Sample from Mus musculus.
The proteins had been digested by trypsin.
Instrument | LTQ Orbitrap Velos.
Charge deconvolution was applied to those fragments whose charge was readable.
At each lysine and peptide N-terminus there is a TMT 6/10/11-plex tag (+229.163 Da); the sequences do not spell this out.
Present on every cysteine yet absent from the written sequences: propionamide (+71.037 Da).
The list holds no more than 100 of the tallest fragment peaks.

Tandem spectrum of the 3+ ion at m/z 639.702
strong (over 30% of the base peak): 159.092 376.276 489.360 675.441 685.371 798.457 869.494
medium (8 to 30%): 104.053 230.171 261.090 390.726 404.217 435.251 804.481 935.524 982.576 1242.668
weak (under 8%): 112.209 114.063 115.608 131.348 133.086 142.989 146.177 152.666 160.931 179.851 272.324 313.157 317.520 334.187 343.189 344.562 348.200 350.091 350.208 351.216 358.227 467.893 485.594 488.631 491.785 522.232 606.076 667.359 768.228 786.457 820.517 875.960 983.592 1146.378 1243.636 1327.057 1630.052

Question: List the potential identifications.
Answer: QPETLAIMEWLK [99%]

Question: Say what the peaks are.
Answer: 104.053 = immonium M | 159.092 = immonium W | 230.171 = whole tag | 261.090 = ME internal | 358.227 = b1 | 376.276 = y1 | 489.360 = y2 | 667.359 = b4-H2O | 675.441 = y3 | 685.371 = b4 | 798.457 = b5 | 804.481 = y4 | 869.494 = b6 | 935.524 = y5 | 982.576 = b7 | 1242.668 = b9

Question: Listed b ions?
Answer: b1, b4, b5, b6, b7 and b9.

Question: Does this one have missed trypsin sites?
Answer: No missed sites.

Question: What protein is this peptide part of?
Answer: Carboxypeptidase M (Cpm, Q80V42), residues 168 to 179.

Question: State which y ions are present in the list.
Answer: y1, y2, y3, y4 and y5.